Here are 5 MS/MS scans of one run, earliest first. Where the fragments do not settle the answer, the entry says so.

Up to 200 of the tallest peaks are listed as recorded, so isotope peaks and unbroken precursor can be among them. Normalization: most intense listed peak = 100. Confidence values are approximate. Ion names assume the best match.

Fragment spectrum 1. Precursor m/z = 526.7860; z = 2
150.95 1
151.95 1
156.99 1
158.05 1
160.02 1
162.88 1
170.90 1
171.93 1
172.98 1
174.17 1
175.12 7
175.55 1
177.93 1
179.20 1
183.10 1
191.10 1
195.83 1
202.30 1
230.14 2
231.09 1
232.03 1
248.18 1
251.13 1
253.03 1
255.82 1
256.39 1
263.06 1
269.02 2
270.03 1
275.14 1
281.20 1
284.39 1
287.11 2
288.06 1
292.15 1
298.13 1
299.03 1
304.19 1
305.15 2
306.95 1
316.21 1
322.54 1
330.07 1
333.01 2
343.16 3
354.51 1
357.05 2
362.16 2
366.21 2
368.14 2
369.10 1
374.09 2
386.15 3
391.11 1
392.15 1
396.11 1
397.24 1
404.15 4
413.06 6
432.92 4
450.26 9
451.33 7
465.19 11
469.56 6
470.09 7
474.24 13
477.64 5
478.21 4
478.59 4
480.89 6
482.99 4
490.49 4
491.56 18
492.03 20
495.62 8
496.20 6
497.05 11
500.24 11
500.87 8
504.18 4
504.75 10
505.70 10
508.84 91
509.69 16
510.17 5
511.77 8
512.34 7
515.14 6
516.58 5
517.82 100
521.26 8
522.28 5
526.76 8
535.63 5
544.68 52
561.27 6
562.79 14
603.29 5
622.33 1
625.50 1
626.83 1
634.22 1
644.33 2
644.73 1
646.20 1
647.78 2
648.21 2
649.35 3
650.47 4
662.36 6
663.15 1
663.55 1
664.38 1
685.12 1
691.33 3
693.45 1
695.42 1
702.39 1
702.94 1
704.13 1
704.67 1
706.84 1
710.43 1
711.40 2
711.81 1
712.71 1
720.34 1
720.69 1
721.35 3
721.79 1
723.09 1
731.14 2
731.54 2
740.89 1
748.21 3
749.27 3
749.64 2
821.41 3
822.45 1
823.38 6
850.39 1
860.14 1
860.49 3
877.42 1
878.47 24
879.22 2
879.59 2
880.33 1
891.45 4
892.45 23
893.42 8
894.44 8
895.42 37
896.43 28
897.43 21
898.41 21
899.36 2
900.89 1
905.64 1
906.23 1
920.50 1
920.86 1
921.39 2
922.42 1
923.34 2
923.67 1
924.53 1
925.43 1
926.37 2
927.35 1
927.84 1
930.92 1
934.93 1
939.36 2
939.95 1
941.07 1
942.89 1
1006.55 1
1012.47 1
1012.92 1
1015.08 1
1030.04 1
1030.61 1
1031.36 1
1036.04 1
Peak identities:
ion	m/z
y1	175.12
b1	362.16
y3-NH3	374.09
y4	492.03
p-H2O^2	517.82
b4	561.27
b5-H2O	644.33
b5	662.36
y7	691.33
b6	749.27
b7	878.47
Candidate: [TMTpro]-GGAATSER
Assignment confidence: moderate, 80%

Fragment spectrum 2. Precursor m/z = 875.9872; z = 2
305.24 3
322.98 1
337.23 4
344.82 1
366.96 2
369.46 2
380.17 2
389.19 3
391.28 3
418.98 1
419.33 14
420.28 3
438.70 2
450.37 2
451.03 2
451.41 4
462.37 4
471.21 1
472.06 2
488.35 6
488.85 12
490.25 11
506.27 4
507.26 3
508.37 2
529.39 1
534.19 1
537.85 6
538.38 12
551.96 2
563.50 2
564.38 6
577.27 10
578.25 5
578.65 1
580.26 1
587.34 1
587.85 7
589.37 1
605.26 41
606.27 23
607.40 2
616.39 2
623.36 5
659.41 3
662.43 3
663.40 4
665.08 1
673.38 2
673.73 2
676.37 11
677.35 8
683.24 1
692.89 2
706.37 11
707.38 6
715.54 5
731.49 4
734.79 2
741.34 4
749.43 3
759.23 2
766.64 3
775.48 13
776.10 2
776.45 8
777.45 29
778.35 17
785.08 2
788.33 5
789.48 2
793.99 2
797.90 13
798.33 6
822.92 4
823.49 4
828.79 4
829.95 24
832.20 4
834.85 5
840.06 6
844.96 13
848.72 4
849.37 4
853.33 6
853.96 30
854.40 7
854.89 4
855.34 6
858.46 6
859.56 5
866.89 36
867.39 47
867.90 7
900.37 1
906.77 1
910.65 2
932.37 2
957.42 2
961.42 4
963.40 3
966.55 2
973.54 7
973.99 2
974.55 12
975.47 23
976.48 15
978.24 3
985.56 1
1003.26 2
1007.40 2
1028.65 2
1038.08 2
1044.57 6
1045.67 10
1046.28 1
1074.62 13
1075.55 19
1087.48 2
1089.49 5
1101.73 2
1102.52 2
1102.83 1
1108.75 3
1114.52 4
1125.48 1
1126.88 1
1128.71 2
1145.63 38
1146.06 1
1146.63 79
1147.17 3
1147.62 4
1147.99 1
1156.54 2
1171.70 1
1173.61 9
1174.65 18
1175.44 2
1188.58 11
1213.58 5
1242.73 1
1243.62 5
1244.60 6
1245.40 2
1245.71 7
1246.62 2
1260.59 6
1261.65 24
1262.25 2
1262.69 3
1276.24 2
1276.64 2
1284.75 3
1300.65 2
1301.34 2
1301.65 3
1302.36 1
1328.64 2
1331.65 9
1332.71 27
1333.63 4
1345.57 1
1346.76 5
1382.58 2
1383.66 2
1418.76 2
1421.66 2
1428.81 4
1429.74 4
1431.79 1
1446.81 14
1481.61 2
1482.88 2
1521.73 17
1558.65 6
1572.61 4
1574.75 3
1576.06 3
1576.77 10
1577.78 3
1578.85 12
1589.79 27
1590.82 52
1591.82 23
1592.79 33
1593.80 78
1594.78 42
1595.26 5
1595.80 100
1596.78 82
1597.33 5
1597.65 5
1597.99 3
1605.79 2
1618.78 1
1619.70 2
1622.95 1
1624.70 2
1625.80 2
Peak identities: none made
Candidate: no peptide assigned

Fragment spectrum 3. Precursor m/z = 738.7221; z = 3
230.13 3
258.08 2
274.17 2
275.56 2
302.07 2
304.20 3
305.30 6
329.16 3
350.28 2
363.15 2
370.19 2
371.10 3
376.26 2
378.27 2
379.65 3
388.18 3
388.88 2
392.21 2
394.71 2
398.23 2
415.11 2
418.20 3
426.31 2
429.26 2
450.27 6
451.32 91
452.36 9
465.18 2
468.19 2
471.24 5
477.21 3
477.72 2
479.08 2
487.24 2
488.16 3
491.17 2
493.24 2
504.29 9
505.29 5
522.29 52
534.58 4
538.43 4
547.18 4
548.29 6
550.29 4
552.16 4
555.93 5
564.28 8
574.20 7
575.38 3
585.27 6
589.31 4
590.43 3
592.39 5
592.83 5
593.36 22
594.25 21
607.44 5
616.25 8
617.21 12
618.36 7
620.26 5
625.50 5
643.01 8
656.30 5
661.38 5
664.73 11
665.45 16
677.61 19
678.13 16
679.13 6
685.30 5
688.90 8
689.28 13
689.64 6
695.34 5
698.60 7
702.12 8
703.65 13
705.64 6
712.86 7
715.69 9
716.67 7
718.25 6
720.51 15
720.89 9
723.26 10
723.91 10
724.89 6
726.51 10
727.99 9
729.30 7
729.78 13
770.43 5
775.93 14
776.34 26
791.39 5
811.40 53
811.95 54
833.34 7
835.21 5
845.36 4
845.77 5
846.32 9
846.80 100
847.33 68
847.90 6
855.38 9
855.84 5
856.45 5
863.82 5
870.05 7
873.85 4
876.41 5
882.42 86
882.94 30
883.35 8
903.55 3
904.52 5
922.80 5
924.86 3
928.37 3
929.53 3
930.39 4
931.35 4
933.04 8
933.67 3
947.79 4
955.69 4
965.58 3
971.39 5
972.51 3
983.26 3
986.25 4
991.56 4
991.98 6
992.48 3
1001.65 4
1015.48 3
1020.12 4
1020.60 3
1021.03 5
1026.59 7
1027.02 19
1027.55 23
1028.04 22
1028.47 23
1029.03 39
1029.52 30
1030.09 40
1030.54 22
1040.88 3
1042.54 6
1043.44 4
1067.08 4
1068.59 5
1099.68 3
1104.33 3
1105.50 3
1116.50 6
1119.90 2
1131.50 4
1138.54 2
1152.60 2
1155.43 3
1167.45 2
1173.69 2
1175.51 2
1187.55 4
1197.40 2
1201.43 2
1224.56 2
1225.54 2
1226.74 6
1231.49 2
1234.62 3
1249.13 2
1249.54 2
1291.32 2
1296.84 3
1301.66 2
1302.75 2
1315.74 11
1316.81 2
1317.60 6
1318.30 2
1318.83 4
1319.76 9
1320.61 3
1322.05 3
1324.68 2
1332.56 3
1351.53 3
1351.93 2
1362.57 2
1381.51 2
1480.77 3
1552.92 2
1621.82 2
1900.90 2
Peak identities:
ion	m/z
b1	376.26
y1	451.32
y1 iso1	452.36
y2-H2O	504.29
y2	522.29
y3	593.36
y10^2	678.13
a4	689.28
b12^2	776.34
b13^2	811.40
b14^2	846.80
b15^2	882.42
y7	1027.55
b8	1116.50
b9	1187.55
b13	1621.82
Candidate: [TMTpro]-APDEAAQEAYEAAAAK[TMTpro]
Assignment confidence: strong, 90%

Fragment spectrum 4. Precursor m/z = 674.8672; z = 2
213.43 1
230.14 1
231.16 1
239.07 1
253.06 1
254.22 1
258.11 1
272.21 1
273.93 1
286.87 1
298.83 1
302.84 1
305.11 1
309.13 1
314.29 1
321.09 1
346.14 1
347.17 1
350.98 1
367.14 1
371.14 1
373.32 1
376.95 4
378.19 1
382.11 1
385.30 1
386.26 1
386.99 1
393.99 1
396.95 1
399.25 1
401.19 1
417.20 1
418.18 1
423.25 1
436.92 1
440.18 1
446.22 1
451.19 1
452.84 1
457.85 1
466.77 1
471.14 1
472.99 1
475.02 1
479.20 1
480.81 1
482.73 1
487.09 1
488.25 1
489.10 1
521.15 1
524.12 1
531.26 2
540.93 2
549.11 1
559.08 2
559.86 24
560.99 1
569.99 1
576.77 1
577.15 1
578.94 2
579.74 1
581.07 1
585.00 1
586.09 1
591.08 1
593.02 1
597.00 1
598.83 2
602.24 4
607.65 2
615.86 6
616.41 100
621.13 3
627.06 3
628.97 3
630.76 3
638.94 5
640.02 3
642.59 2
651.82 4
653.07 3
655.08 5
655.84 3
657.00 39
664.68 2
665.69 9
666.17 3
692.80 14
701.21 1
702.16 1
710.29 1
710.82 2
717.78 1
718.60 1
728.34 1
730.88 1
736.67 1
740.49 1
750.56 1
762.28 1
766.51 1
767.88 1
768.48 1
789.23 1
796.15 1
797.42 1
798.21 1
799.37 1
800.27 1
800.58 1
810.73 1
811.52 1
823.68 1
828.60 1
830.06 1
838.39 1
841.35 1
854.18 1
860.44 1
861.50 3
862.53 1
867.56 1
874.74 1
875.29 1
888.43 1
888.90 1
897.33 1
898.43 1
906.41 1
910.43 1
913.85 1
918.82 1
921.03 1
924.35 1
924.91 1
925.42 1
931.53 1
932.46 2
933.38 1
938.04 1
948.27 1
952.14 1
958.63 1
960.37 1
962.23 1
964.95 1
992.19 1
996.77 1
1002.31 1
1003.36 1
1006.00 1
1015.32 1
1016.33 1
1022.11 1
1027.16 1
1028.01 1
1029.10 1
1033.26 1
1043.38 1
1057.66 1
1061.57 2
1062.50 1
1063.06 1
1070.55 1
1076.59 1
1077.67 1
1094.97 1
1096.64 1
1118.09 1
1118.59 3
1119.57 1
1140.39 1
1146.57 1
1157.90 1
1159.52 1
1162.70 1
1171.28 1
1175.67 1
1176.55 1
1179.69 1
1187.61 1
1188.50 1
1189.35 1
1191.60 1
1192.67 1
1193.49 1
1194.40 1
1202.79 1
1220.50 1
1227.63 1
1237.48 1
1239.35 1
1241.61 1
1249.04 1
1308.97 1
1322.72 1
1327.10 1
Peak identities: none made
Candidate: unidentified

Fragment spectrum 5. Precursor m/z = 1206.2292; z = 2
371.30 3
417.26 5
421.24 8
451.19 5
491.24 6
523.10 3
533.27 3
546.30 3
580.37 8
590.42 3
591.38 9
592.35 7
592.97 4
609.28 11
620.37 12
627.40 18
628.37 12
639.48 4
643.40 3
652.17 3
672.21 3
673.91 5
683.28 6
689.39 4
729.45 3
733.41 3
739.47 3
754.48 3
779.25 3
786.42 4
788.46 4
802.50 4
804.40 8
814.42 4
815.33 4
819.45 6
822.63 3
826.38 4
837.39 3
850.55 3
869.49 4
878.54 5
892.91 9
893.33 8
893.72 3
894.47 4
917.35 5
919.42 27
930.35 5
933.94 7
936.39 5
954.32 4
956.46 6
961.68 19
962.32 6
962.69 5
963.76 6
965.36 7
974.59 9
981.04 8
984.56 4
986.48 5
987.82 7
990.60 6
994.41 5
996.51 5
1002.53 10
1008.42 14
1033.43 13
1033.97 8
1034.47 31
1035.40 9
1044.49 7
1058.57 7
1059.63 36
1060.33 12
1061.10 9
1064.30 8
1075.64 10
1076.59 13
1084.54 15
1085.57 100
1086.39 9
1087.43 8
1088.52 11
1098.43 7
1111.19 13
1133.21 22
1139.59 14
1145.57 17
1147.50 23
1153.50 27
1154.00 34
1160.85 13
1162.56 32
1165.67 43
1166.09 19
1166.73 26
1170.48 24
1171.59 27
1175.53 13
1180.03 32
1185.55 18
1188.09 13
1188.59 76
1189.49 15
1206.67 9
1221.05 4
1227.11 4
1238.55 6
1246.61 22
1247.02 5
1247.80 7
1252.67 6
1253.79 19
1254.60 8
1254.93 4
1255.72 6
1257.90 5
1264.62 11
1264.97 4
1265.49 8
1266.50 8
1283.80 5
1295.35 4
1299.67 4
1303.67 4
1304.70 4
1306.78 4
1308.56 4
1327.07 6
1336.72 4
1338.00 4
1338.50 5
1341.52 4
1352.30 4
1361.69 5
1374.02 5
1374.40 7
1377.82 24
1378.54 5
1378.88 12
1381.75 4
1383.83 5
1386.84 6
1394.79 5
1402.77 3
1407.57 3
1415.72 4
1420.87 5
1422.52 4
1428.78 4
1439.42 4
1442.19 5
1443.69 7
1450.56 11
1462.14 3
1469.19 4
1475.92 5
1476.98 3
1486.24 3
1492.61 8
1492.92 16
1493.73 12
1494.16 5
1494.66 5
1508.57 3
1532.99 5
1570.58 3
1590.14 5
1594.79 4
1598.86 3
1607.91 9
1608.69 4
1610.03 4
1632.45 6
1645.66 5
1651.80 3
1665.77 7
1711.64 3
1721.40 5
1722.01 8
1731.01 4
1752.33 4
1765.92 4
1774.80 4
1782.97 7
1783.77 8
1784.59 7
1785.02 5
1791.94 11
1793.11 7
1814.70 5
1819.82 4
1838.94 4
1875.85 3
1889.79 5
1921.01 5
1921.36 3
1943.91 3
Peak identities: none made
Candidate: no confident match

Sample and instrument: Species sampled: Streptomyces formicae. Biomass from SFM agar (5 days, cellophane) lysed in SDS, chloroform/methanol precipitation, trypsin digestion in SDC, TMT16plex labelling, pooled, high-pH reversed-phase fractionation, LC-MS/MS on Orbitrap Eclipse. Sample details: material: whole-cell biomass; medium: SFM agar; time: 5 days growth. Proteins were digested with trypsin. Acquired on Orbitrap Eclipse with CID. Fragment m/z values are accurate only to about 0.5.